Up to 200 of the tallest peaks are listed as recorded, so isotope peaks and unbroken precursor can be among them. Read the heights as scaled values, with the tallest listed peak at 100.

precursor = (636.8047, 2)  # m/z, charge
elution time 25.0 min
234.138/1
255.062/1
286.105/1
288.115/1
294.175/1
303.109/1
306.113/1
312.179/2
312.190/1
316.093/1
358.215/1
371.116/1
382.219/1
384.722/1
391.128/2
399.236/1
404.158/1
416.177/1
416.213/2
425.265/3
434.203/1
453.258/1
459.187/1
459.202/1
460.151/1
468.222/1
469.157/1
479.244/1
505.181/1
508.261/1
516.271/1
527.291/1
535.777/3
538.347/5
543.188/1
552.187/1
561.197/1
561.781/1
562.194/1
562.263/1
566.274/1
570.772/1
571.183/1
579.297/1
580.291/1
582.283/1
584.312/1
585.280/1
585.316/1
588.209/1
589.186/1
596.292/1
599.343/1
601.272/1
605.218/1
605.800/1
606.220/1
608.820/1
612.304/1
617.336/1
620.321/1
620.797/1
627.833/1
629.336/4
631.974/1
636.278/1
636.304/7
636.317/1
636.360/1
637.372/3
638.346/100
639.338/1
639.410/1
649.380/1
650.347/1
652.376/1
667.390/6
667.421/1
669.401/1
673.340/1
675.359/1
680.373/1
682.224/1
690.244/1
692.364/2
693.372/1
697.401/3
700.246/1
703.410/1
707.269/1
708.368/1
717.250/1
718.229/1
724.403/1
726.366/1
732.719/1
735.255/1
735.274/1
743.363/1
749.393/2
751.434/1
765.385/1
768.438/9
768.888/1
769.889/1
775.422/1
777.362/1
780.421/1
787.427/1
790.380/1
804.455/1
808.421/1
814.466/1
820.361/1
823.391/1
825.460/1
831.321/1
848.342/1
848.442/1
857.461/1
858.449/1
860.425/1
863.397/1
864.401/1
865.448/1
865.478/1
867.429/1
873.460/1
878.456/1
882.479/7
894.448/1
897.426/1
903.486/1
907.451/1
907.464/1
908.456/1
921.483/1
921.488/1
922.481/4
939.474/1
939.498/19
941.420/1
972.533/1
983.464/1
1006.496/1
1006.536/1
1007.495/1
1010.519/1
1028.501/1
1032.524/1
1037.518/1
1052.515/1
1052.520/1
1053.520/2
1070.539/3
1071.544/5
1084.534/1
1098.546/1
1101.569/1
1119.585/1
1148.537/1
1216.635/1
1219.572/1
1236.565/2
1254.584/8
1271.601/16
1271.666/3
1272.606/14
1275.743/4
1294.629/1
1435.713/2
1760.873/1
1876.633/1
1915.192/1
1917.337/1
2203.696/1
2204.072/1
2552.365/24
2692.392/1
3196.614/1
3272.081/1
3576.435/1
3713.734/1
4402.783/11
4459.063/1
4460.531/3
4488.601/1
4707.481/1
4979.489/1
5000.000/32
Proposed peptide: DSMGNTEIIHR [0.99]
Chemical formula: C51H85N17O19S
Calculated mass: 1271.5928 Da
Precursor mass error: +1.6 ppm
Explained intensity: 23%
Bond coverage: 9 of 10
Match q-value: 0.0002
Labelled peaks:
ion	m/z
y8	939.50
parent	1272.61
y6	768.44
y7	882.48
y5	667.39
y4	538.35
y8-NH3	922.48
y3	425.27
y9^2+	535.78
y9	1070.54
y9-NH3	1053.52
y2	312.18
b4	391.13
y7-NH3	865.45
b3-H2O	316.09
y9-H2O	1052.52
b7-NH3	718.23
b7-H2O	717.25
y8-H2O	921.49
b6-H2O	588.21
a3	306.11
b5	505.18
b8-NH3	831.32
y10^2+	579.30
b7	735.26
y6^2+	384.72
a7	707.27
int MGNT	404.16
b8	848.34
y5-H2O	649.38
b6-NH3	589.19
y10-NH3^2+	570.77

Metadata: Material from Adineta vaga was analysed. Sample details: material: whole animal soluble protein extract. For digestion, trypsin was used. These spectra were measured on timsTOF Pro.